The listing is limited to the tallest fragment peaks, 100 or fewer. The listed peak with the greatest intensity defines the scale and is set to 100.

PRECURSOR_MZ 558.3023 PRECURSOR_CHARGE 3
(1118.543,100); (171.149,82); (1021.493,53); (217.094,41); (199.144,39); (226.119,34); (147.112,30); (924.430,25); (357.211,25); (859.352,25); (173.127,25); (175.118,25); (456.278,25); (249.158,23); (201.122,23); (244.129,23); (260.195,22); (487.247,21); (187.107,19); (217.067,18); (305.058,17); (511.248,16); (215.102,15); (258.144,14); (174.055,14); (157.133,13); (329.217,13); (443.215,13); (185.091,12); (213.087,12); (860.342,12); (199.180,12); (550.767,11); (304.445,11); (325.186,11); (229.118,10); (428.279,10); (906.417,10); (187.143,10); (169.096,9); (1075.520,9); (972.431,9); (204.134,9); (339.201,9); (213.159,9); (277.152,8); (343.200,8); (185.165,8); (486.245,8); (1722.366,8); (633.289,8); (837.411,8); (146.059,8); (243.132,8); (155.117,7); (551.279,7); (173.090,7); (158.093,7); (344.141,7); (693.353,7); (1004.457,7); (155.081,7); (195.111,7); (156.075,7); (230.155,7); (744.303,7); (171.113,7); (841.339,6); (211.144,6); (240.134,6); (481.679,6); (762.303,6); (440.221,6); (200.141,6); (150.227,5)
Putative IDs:
1) VVVSGLPPSGSW(kyn)QDLK: fairly high
Modified residues: oxidation to kynurenine on W12
Elemental formula: C75H121N19O24
Matched intensity: 43%
Bonds covered: 8 of 15
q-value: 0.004
Source protein: Serine/arginine-rich splicing factor 1 (SRSF1, Q07955)
Neutral mass: 1671.885 Da
Stretches of unproven order: V3-L6, G10-S11, W12-D14
Peaks accounted for:
147.112,y1
171.149,a2
199.144,b2
226.119,int. VSG-H2O
240.134,int. SGL-H2O
244.129,int. VSG
258.144,int. SGL
260.195,y2
357.211,y3-H2O
511.248,y9^2+
550.767,y10-H2O^2+
693.353,y5
837.411,y7
924.430,y8
1004.457,y9-NH3
1021.493,y9
1118.543,y10

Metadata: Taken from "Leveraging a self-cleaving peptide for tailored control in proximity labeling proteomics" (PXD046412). Sample from Homo sapiens. The sample: material: cells; extract: streptavidin pull-down of biotinylated proteins. Enzymatic digestion was performed using trypsin. Instrument = Q Exactive HF. Fragment m/z values are singly charged equivalents where a charge could be assigned, and as recorded otherwise.